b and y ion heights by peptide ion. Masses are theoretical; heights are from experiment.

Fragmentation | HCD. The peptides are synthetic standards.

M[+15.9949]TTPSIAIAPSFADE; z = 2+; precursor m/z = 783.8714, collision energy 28
<pre>
pico m/z 665.278, int. 100 y6
pico m/z 736.315, int. 84 y7
pico m/z 148.060, int. 37 y1
pico m/z 263.087, int. 29 y2
pico m/z 249.090, int. 21 b2
pico m/z 902.465, int. 20 b9
pico m/z 831.428, int. 18 b8
pico m/z 718.344, int. 18 b7
pico m/z 350.138, int. 10 b3
pico m/z 334.124, int. 10 y3
pico m/z 481.193, int. 8 y4
pico m/z 1304.656, int. 4 b13
</pre>

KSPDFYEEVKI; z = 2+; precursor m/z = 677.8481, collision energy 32
<pre>
pico m/z 260.197, int. 100 y2
pico m/z 1139.562, int. 54 y9
pico m/z 570.285, int. 51 y9(2+)
pico m/z 216.134, int. 49 b2
pico m/z 1095.499, int. 38 b9
pico m/z 996.431, int. 31 b8
pico m/z 359.265, int. 25 y3
pico m/z 1226.594, int. 23 y10
pico m/z 927.482, int. 18 y7
pico m/z 780.414, int. 14 y6
pico m/z 617.350, int. 12 y5
pico m/z 867.388, int. 12 b7
pico m/z 428.214, int. 12 b4
pico m/z 1042.509, int. 12 y8
pico m/z 488.308, int. 12 y4
pico m/z 575.282, int. 8 b5
pico m/z 738.346, int. 8 b6
pico m/z 132.102, int. 7 y1
pico m/z 613.801, int. 7 y10(2+)
pico m/z 612.301, int. 4 b10(2+)
pico m/z 434.198, int. 2 b7(2+)
pico m/z 1223.594, int. 2 b10
pico m/z 498.719, int. 2 b8(2+)
pico m/z 313.187, int. 1 b3
pico m/z 369.676, int. 1 b6(2+)
</pre>

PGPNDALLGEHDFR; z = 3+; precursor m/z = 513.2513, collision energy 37
<pre>
pico m/z 322.187, int. 100 y2
pico m/z 760.337, int. 79 y6
pico m/z 175.119, int. 57 y1
pico m/z 873.421, int. 48 y7
pico m/z 155.081, int. 36 b2
pico m/z 437.214, int. 25 y3
pico m/z 481.204, int. 23 b5
pico m/z 574.273, int. 22 y4
pico m/z 665.325, int. 16 b7
pico m/z 380.672, int. 16 y6(2+)
pico m/z 366.177, int. 15 b4
pico m/z 287.640, int. 15 y4(2+)
pico m/z 986.505, int. 14 y8
pico m/z 552.241, int. 13 b6
pico m/z 703.316, int. 11 y5
pico m/z 692.336, int. 10 y12(2+)
pico m/z 1057.542, int. 9 y9
pico m/z 1172.569, int. 8 y10
pico m/z 551.270, int. 8 b11(2+)
pico m/z 1286.612, int. 7 y11
pico m/z 529.275, int. 6 y9(2+)
</pre>

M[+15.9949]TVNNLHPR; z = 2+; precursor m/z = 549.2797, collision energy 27
<pre>
pico m/z 272.172, int. 100 y2
pico m/z 750.401, int. 63 y6
pico m/z 249.090, int. 40 b2
pico m/z 826.388, int. 40 b7
pico m/z 849.469, int. 37 y7
pico m/z 409.231, int. 35 y3
pico m/z 522.315, int. 16 y4
pico m/z 636.358, int. 16 y5
pico m/z 348.159, int. 15 b3
pico m/z 689.329, int. 11 b6
pico m/z 950.517, int. 10 y8
pico m/z 175.119, int. 10 y1
pico m/z 425.238, int. 9 y7(2+)
</pre>

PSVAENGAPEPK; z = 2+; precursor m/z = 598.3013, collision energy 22
<pre>
pico m/z 244.166, int. 100 y2
pico m/z 912.442, int. 90 y9
pico m/z 952.437, int. 63 b10
pico m/z 470.261, int. 60 y4
pico m/z 841.405, int. 56 y8
pico m/z 1011.511, int. 55 y10
pico m/z 185.092, int. 50 b2
pico m/z 712.362, int. 50 y7
pico m/z 355.198, int. 42 b4
pico m/z 284.160, int. 42 b3
pico m/z 1098.543, int. 37 y11
pico m/z 484.240, int. 34 b5
pico m/z 726.342, int. 26 b8
pico m/z 541.298, int. 12 y5
pico m/z 506.259, int. 12 y10(2+)
pico m/z 549.775, int. 10 y11(2+)
pico m/z 823.394, int. 7 b9
pico m/z 147.113, int. 4 y1
</pre>

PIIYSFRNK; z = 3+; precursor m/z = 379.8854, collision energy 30
<pre>
pico m/z 814.421, int. 100 y6
pico m/z 651.357, int. 90 y5
pico m/z 211.144, int. 38 b2
pico m/z 147.113, int. 29 y1
pico m/z 407.714, int. 28 y6(2+)
pico m/z 464.256, int. 26 y7(2+)
pico m/z 927.505, int. 19 y7
pico m/z 564.325, int. 17 y4
pico m/z 326.182, int. 15 y5(2+)
pico m/z 324.228, int. 15 b3
</pre>

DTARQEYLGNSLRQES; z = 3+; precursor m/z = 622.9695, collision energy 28
<pre>
pico m/z 864.385, int. 100 b7
pico m/z 890.433, int. 90 y8
pico m/z 701.321, int. 66 b6
pico m/z 432.696, int. 44 b7(2+)
pico m/z 719.368, int. 41 y6
pico m/z 833.411, int. 40 y7
pico m/z 632.336, int. 37 y5
pico m/z 519.252, int. 30 y4
pico m/z 977.469, int. 26 b8
pico m/z 217.082, int. 26 b2
pico m/z 881.429, int. 25 b15(2+)
pico m/z 618.286, int. 24 b11(2+)
pico m/z 106.050, int. 23 y1
pico m/z 816.908, int. 20 b14(2+)
pico m/z 351.164, int. 18 b6(2+)
pico m/z 1034.490, int. 15 b9
pico m/z 489.238, int. 15 b8(2+)
pico m/z 752.879, int. 15 b13(2+)
pico m/z 1003.517, int. 13 y9
pico m/z 517.749, int. 11 b9(2+)
pico m/z 825.913, int. 10 y14(2+)
pico m/z 502.262, int. 6 y9(2+)
pico m/z 417.209, int. 6 y7(2+)
pico m/z 572.279, int. 6 b5
pico m/z 445.720, int. 5 y8(2+)
pico m/z 444.220, int. 5 b4
pico m/z 360.188, int. 4 y6(2+)
pico m/z 574.770, int. 4 b10(2+)
pico m/z 648.315, int. 3 y11(2+)
pico m/z 790.395, int. 3 y13(2+)
pico m/z 1148.533, int. 3 b10
pico m/z 235.092, int. 3 y2
pico m/z 363.151, int. 2 y3
</pre>

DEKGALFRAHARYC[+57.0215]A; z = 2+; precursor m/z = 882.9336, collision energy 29
<pre>
pico m/z 825.420, int. 100 y14(2+)
pico m/z 760.899, int. 45 y13(2+)
pico m/z 676.863, int. 15 b12(2+)
pico m/z 848.383, int. 10 y7
pico m/z 838.410, int. 8 b14(2+)
pico m/z 696.851, int. 5 y12(2+)
pico m/z 777.346, int. 4 y6
pico m/z 1125.580, int. 4 b10
pico m/z 668.341, int. 4 y11(2+)
pico m/z 917.484, int. 4 b8
pico m/z 640.287, int. 4 y5
pico m/z 501.230, int. 3 b5
</pre>

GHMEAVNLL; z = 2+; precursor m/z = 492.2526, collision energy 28
<pre>
pico m/z 739.319, int. 100 b7
pico m/z 625.276, int. 50 b6
pico m/z 526.208, int. 45 b5
pico m/z 132.102, int. 38 y1
pico m/z 852.403, int. 21 b8
pico m/z 245.186, int. 19 y2
pico m/z 455.171, int. 10 b4
pico m/z 195.088, int. 8 b2
pico m/z 326.128, int. 8 b3
pico m/z 313.142, int. 5 b6(2+)
pico m/z 426.705, int. 4 b8(2+)
pico m/z 370.163, int. 3 b7(2+)
pico m/z 359.229, int. 1 y3
</pre>

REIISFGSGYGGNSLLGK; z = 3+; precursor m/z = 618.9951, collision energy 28
<pre>
pico m/z 745.420, int. 100 y8
pico m/z 746.420, int. 54 b6
pico m/z 947.495, int. 50 b9
pico m/z 599.351, int. 26 b5
pico m/z 803.441, int. 23 b7
pico m/z 204.134, int. 23 y2
pico m/z 512.319, int. 20 b4
pico m/z 688.399, int. 20 y7
pico m/z 908.484, int. 20 y9
pico m/z 965.505, int. 16 y10
pico m/z 890.473, int. 15 b8
pico m/z 317.218, int. 14 y3
pico m/z 454.745, int. 10 y9(2+)
pico m/z 402.224, int. 7 b7(2+)
pico m/z 1110.558, int. 6 b10
pico m/z 399.235, int. 6 b3
pico m/z 713.341, int. 5 b14(2+)
pico m/z 1109.559, int. 5 y12
pico m/z 1052.537, int. 5 y11
pico m/z 631.377, int. 5 y6
pico m/z 517.334, int. 4 y5
pico m/z 430.302, int. 4 y4
pico m/z 474.251, int. 3 b9(2+)
pico m/z 147.113, int. 3 y1
pico m/z 483.256, int. 3 y10(2+)
pico m/z 445.740, int. 2 b8(2+)
pico m/z 373.713, int. 2 b6(2+)
pico m/z 555.783, int. 1 b10(2+)
pico m/z 300.179, int. 1 b5(2+)
pico m/z 826.426, int. 1 b16(2+)
pico m/z 286.151, int. 1 b2
pico m/z 373.214, int. 1 y8(2+)
pico m/z 526.772, int. 1 y11(2+)
pico m/z 344.703, int. 1 y7(2+)
</pre>

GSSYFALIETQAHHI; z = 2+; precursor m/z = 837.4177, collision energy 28
<pre>
pico m/z 948.490, int. 100 y8
pico m/z 835.406, int. 84 y7
pico m/z 1132.611, int. 81 y10
pico m/z 706.363, int. 71 y6
pico m/z 1061.574, int. 70 y9
pico m/z 1279.679, int. 36 y11
pico m/z 726.346, int. 23 b7
pico m/z 406.220, int. 20 y3
pico m/z 640.343, int. 18 y11(2+)
pico m/z 613.262, int. 16 b6
pico m/z 477.257, int. 16 y4
pico m/z 269.161, int. 14 y2
pico m/z 839.430, int. 13 b8
pico m/z 605.315, int. 10 y5
pico m/z 765.391, int. 9 y13(2+)
pico m/z 721.875, int. 9 y12(2+)
pico m/z 542.225, int. 8 b5
pico m/z 566.809, int. 6 y10(2+)
</pre>

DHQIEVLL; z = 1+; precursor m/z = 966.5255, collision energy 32
<pre>
pico m/z 381.152, int. 100 b3
pico m/z 253.093, int. 70 b2
pico m/z 623.278, int. 58 b5
pico m/z 494.236, int. 31 b4
pico m/z 722.347, int. 27 b6
pico m/z 835.431, int. 6 b7
</pre>

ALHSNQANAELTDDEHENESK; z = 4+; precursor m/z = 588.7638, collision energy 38
<pre>
pico m/z 602.242, int. 100 y10(2+)
pico m/z 147.113, int. 80 y1
pico m/z 234.145, int. 71 y2
pico m/z 743.332, int. 54 y6
pico m/z 658.784, int. 48 y11(2+)
pico m/z 322.187, int. 46 b3
pico m/z 606.273, int. 41 y5
pico m/z 722.358, int. 39 b7
pico m/z 1203.476, int. 39 y10
pico m/z 326.164, int. 34 b6(2+)
pico m/z 1102.428, int. 34 y9
pico m/z 523.262, int. 33 b5
pico m/z 551.718, int. 32 y9(2+)
pico m/z 477.230, int. 29 y4
pico m/z 872.374, int. 23 y7
pico m/z 987.401, int. 23 y8
pico m/z 454.223, int. 17 b9(2+)
pico m/z 836.401, int. 17 b8
pico m/z 1316.560, int. 16 y11
pico m/z 363.187, int. 16 y3
pico m/z 938.409, int. 14 b17(2+)
pico m/z 409.219, int. 12 b4
pico m/z 372.170, int. 11 y6(2+)
pico m/z 185.128, int. 8 b2
</pre>

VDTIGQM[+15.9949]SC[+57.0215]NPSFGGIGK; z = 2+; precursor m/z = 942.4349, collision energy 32
<pre>
pico m/z 762.414, int. 100 y8
pico m/z 316.150, int. 64 b3
pico m/z 431.261, int. 55 y5
pico m/z 204.134, int. 46 y2
pico m/z 1123.520, int. 44 y11
pico m/z 1455.635, int. 34 y14
pico m/z 578.330, int. 27 y6
pico m/z 215.103, int. 24 b2
pico m/z 876.457, int. 24 y9
pico m/z 1270.555, int. 21 y12
pico m/z 1036.488, int. 18 y10
pico m/z 374.240, int. 17 y4
pico m/z 317.218, int. 10 y3
pico m/z 665.362, int. 10 y7
pico m/z 147.113, int. 8 y1
pico m/z 614.314, int. 5 b6
pico m/z 784.863, int. 5 y15(2+)
pico m/z 1122.455, int. 4 b10
pico m/z 761.350, int. 4 b7
pico m/z 1398.614, int. 4 y13
pico m/z 429.234, int. 3 b4
pico m/z 635.781, int. 3 y12(2+)
pico m/z 728.321, int. 3 y14(2+)
pico m/z 835.387, int. 2 y16(2+)
pico m/z 486.256, int. 2 b5
pico m/z 699.811, int. 2 y13(2+)
pico m/z 1568.720, int. 2 y15
</pre>